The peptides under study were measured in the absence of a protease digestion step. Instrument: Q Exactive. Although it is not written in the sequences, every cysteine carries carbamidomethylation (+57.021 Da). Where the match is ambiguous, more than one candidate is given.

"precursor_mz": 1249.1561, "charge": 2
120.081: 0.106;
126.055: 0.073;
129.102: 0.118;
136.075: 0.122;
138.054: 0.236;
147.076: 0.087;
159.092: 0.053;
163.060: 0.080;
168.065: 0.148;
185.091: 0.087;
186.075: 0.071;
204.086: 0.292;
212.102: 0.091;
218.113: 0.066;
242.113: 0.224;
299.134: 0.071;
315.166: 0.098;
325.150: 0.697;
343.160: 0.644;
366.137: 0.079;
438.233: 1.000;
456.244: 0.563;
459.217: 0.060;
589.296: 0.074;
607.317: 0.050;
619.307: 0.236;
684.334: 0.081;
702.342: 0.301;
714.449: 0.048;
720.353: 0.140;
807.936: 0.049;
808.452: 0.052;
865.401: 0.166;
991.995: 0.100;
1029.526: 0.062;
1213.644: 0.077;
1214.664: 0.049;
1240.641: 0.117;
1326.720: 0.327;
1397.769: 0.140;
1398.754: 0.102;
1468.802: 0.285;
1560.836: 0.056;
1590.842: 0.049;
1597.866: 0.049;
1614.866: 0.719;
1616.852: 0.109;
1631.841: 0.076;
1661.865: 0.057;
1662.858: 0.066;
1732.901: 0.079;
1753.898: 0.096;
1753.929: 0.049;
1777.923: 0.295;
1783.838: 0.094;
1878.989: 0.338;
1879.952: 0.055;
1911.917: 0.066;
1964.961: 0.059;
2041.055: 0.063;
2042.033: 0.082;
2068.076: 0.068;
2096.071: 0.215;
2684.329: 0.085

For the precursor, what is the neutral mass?
That works out to 2496.298 Da: (m/z − 1.00728) × 2.

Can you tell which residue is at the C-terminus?
The residue is glutamine (Q).

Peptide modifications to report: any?
Yes, this peptide has acetylation on the N-terminus.

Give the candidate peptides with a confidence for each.
(+42.01)-AAGTLYTYPENWRAFKALIAAQ
Probability: 90%

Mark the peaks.
120.081  imm(F)
136.075  imm(Y)
147.076  y1
159.092  imm(W)
185.091  b2
218.113  y2
242.113  b3
315.166  a4
325.150  b4-H2O
343.160  b4
438.233  b5-H2O
456.244  b5
619.307  b6
702.342  b7-H2O
714.449  y7
720.353  b7
807.936  y14²⁺
865.401  b8-H2O
991.995  b17²⁺
1240.641  parent-NH3²⁺
1614.866  y14
1777.923  y15
1783.838  b15
1878.989  y16
1911.917  b16
1964.961  b17-H2O
2042.033  y17
2096.071  b18